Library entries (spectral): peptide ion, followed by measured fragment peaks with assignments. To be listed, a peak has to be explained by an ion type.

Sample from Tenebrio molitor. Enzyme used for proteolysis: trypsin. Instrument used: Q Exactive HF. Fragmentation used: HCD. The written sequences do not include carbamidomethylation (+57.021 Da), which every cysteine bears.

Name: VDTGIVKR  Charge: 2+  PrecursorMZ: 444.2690
{175.119, 573} "y(1)"
{187.108, 405} "a(2)"
{215.103, 456} "b(2)"
{228.170, 57} "int VK"
{258.188, 57} "y(4)^2+"
{272.160, 71} "int TGI"
{286.698, 157} "y(5)^2+"
{303.214, 131} "y(2)"
{328.216, 175} "y(6)-H2O^2+"
{337.222, 759} "y(6)^2+"
{385.730, 250} "y(7)-H2O^2+"
{394.736, 267} "y(7)^2+"
{402.283, 502} "y(3)"
{435.263, 91} "prec-H2O^2+"
{515.367, 161} "y(4)"
{572.389, 639} "y(5)"
{673.444, 957} "y(6)"
{770.458, 175} "y(7)-H2O"
{788.465, 999} "y(7)"
Probability: 99%

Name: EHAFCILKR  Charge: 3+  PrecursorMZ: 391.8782
{110.072, 359} "H immonium"
{120.081, 999} "F immonium"
{133.043, 144} "C(cam) immonium"
{175.119, 461} "y(1)"
{200.139, 134} "y(3)-NH3^2+"
{249.099, 159} "b(2)-H2O"
{267.108, 86} "b(2)"
{303.215, 177} "y(2)"
{320.135, 117} "b(3)-H2O"
{345.209, 74} "y(5)^2+"
{348.864, 96} "y(8)^3+"
{356.170, 112} "int HAF"
{385.874, 88} "prec-H2O^3+"
{416.301, 336} "y(3)"
{418.744, 66} "y(6)^2+"
{454.263, 91} "y(7)^2+"
{467.210, 74} "b(4)-H2O"
{529.384, 140} "y(4)"
{689.413, 206} "y(5)"
Probability: 99%